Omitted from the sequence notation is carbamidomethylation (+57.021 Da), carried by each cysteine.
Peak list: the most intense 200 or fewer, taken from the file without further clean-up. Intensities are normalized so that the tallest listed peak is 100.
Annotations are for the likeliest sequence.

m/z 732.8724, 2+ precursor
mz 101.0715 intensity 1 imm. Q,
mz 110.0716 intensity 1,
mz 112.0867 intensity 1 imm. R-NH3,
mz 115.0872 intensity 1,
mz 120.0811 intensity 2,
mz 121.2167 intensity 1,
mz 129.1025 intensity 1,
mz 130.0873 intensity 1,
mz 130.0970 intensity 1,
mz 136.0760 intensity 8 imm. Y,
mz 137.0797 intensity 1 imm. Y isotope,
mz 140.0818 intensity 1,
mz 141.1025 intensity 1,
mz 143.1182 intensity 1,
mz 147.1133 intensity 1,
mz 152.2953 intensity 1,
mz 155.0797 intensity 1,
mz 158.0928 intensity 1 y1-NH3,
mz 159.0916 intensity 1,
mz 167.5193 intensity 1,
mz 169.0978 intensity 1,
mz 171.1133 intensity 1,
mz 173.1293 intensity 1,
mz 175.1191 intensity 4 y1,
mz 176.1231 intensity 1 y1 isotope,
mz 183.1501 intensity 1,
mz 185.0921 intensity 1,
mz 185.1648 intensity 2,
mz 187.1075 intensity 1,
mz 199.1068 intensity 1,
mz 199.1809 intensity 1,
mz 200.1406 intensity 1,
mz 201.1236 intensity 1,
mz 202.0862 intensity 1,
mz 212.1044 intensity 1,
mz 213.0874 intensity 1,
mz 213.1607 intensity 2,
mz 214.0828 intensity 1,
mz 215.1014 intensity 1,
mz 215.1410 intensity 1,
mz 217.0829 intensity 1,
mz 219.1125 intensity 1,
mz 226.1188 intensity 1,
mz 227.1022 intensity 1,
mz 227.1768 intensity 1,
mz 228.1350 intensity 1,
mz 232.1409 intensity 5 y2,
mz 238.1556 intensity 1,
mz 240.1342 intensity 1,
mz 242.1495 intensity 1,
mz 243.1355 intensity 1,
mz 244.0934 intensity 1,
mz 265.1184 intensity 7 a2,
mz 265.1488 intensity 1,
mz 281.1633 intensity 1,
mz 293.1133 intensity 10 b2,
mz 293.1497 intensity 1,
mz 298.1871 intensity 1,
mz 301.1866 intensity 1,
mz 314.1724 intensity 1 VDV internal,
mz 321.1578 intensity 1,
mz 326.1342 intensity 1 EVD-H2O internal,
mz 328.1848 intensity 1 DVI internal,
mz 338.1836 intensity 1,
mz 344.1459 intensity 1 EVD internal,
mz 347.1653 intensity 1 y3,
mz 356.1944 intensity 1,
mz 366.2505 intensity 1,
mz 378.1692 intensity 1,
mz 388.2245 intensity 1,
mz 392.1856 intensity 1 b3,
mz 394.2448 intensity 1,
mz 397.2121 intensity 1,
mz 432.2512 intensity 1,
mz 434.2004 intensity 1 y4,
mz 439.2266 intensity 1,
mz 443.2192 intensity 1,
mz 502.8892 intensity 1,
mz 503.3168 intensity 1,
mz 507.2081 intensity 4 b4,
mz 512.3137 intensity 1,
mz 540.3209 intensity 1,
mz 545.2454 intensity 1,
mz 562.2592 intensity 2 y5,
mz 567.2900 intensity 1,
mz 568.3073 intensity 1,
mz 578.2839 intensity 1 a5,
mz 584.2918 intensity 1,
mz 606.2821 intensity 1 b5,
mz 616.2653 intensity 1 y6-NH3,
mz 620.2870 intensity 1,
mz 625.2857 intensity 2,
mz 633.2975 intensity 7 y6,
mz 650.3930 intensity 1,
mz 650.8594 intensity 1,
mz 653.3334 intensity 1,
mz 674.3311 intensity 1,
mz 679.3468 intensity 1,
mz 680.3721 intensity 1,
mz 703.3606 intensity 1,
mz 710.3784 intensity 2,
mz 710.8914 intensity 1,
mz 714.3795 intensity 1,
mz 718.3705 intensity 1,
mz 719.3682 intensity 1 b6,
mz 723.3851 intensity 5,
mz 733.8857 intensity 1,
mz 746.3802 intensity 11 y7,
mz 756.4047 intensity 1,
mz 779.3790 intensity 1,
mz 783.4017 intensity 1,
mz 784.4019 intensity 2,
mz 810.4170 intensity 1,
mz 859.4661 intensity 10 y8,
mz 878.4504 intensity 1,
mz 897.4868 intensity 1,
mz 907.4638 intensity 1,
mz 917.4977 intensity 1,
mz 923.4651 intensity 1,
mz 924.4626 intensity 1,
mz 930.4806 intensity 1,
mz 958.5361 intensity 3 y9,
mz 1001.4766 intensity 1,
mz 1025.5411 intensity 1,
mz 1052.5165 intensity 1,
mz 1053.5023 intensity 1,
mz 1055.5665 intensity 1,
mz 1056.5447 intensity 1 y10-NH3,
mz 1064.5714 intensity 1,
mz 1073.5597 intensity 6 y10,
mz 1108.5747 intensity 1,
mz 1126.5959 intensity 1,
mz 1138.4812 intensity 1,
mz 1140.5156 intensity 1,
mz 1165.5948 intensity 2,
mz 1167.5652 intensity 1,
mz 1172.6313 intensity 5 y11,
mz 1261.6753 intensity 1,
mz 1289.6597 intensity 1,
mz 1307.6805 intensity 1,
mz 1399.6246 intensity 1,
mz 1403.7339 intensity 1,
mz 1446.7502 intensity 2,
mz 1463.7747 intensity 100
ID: YEVDVILAQSDGR
Confidence in the match: 0.99
PTMs: none | Formula: C63H101N17O23 | Calculated mass: 1463.7256 Da | Precursor mass error: +3.2 ppm | Matched intensity: 36% | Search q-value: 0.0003 | From protein: Amidase domain-containing protein (SMACR_07005, A0A8S8ZT19) | Residues: 505-517 | Taxon: Sordaria macrospora

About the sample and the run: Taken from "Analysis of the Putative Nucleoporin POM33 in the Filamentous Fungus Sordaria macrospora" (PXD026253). The material is from Sordaria macrospora. Conditions of this sample: material: mycelium; medium: biomalt maize medium (BMM), liquid; time: 3 days growth; extract: anti-TagRFP-T pulldown, in-gel tryptic digest. The digestion used trypsin. Acquisition instrument: Q Exactive HF. Multiply charged fragments may be listed at their singly charged m/z, since the data were charge-deconvoluted.